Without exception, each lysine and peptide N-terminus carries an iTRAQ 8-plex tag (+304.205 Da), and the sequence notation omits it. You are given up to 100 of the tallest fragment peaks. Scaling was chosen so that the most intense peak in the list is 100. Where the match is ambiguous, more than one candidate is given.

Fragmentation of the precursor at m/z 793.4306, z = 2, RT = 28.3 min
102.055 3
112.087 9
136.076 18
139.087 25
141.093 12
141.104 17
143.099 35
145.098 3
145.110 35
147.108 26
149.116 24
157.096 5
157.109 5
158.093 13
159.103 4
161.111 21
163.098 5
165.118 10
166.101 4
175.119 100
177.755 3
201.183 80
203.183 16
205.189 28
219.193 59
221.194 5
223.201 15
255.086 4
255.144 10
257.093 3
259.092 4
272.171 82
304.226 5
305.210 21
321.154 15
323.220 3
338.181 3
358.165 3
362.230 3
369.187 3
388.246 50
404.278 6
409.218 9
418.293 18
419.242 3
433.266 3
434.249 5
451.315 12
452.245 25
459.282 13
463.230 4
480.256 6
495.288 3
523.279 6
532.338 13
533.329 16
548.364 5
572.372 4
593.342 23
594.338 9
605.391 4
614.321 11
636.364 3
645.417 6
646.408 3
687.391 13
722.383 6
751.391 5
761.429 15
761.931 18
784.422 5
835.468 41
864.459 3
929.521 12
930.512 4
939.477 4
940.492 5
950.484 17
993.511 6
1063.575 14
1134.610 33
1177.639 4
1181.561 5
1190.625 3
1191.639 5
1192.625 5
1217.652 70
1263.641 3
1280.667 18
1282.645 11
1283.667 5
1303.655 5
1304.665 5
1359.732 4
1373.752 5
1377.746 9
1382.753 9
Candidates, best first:
* M[Oxidation]ALDIEIAAYR: 99%
PTMs: oxidation on M1 | Chemical formula: C63[13C]7H116N17[15N]O21S | Precursor error: -1.4 ppm | Bonds covered: 10 of 10 | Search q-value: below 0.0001 | Measured neutral mass: 1584.847 Da | Order not shown by the fragments: none
What each peak is:
m/z 175.119: y1
m/z 338.181: y2
m/z 409.218: y3
m/z 480.256: y4
m/z 593.342: y5
m/z 722.383: y6
m/z 835.468: y7
m/z 950.484: y8
m/z 1063.575: y9
m/z 1134.610: y10
m/z 452.245: b1
m/z 523.279: b2
m/z 636.364: b3
m/z 751.391: b4
m/z 993.511: b6
m/z 1177.639: b8
m/z 157.109: y1-H2O
m/z 158.093: y1-NH3
m/z 321.154: y2-NH3
m/z 463.230: y4-NH3
m/z 459.282: b2-CH4SO
m/z 572.372: b3-CH4SO
m/z 687.391: b4-CH4SO
m/z 929.521: b6-CH4SO
m/z 495.288: a2
m/z 761.429: prec-CH4SO^2
m/z 784.422: prec-H2O^2
m/z 102.055: immonium E
m/z 112.087: immonium R-NH3
m/z 136.076: immonium Y
m/z 305.210: cleaved tag
m/z 761.931: prec-CH4SO^2 M+1

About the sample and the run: The sample originates from Acanthochromis polyacanthus. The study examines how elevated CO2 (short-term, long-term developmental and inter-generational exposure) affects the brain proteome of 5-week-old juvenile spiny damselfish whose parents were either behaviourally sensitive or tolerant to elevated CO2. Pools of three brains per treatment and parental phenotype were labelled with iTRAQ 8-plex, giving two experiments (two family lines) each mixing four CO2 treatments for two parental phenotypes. Sample conditions: material: whole brain; time: juvenile, 5 weeks old; extract: protein, tryptic peptides, SCX fractionated; mixed channels: control and elevated CO2 (short-term, long-term, inter-generational) for sensitive and tolerant parental phenotypes. Proteolysis: trypsin. The data come from Q Exactive HF.